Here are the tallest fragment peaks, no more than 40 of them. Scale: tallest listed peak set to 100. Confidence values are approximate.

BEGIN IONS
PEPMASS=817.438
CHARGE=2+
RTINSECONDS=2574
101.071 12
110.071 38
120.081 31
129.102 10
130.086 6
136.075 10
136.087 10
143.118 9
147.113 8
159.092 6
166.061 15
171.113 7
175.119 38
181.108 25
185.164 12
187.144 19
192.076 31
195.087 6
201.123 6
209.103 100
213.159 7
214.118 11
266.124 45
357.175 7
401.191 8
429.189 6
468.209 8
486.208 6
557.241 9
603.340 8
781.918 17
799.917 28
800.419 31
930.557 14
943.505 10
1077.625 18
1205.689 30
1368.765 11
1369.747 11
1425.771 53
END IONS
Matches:
1) AHGYGAFLTLSILDR, 99%
Modified residues: none
Share of listed intensity explained: 65%
Bonds covered: 9 of 14
Neutral mass: 1632.861 Da
Residues whose order the peaks leave open: L8-L10, S11-D14
Identified fragments: 209.103 (b2) | 1425.771 (y13) | 266.124 (b3) | 110.071 (Imm-H) | 175.119 (y1) | 120.081 (Imm-F) | 1205.689 (y11) | 181.108 (a2) | 1077.625 (y9) | 781.918 (y14^2+) | 930.557 (y8) | 1368.765 (y12) | 136.075 (Imm-Y) | 557.241 (b6) | 401.191 (a4) | 603.340 (y5) | 195.087 (internal HG) | 201.123 (internal LS) | 486.208 (b5) | 429.189 (b4)

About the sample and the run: Source species: Homo sapiens. Sample conditions: run type: fraction series; strain: MHCC97H; material: cells; health: hepatocellular carcinoma; method: Q Exactive, data-dependent LC-MS/MS. Fragmentation = HCD.